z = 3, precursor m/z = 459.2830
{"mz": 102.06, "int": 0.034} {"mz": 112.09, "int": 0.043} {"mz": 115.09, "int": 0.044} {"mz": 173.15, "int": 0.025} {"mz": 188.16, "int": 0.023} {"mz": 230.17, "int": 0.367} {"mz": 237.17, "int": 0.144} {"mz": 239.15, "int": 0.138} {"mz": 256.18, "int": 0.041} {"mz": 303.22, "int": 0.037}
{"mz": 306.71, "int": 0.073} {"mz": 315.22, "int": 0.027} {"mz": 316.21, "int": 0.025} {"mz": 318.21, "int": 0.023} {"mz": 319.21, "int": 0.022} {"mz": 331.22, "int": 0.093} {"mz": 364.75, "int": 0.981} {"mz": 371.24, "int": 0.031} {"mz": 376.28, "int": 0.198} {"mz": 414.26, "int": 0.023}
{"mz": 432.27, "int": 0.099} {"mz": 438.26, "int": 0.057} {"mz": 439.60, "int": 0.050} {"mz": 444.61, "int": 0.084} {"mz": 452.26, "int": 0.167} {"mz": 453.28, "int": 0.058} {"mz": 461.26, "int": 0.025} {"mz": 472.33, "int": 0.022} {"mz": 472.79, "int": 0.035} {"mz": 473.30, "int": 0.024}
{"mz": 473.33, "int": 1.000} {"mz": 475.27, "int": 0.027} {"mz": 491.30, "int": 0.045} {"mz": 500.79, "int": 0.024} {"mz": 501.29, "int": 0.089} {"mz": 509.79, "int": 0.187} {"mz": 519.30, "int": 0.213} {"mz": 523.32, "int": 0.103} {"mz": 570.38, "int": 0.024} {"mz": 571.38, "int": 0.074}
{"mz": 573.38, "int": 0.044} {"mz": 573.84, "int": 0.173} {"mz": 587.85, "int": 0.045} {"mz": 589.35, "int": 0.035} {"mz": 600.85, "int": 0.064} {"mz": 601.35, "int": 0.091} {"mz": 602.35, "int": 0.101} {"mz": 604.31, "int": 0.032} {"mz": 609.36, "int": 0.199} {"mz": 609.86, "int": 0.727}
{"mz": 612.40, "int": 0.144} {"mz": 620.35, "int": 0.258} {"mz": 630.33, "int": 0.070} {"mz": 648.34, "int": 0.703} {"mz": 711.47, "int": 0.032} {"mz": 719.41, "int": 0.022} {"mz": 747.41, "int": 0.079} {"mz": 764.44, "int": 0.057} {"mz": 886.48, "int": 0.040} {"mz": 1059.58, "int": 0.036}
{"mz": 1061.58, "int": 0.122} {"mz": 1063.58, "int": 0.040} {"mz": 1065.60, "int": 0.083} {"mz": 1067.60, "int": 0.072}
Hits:
#1 [+229.1629]-TTSEVRPK[+229.1629] (99%)
Modifications: a TMT 6/10/11-plex tag on the N-terminus and a TMT 6/10/11-plex tag on K8
Formula: C54[13C]8H108N14[15N]2O18
Error: +2.5 ppm
Intensity explained: 65%
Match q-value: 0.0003
Measured neutral mass: 1374.827 Da
Order not shown by the fragments: none
Assigned peaks: Imm-E = 102.06 | Imm-R-NH3 = 112.09 | intact tag = 230.17 | y2(2+) = 237.17 | VR internal = 256.18 | a1 = 303.22 | y3-NH3(2+) = 306.71 | y3(2+) = 315.22 | b1 = 331.22 | y4(2+) = 364.75 | y1 = 376.28 | b2-H2O = 414.26 | b2 = 432.27 | b6(2+) = 452.26 | precursor-H2O(3+) = 453.28 | y6(2+) = 472.79 | y2 = 473.33 | a3 = 491.30 | b7(2+) = 500.79 | b3-H2O = 501.29 | b3 = 519.30 | y7(2+) = 523.32 | y3-NH3 = 612.40 | a4 = 620.35 | b4-H2O = 630.33 | b4 = 648.34 | y4-NH3 = 711.47 | a5 = 719.41 | b5 = 747.41 | b6-NH3 = 886.48

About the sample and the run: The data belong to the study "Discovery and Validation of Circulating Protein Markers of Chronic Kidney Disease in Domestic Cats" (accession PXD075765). Sample: Felis catus. The proteins underwent trypsin digestion. Tandem mass spectra were obtained on Orbitrap Fusion Lumos.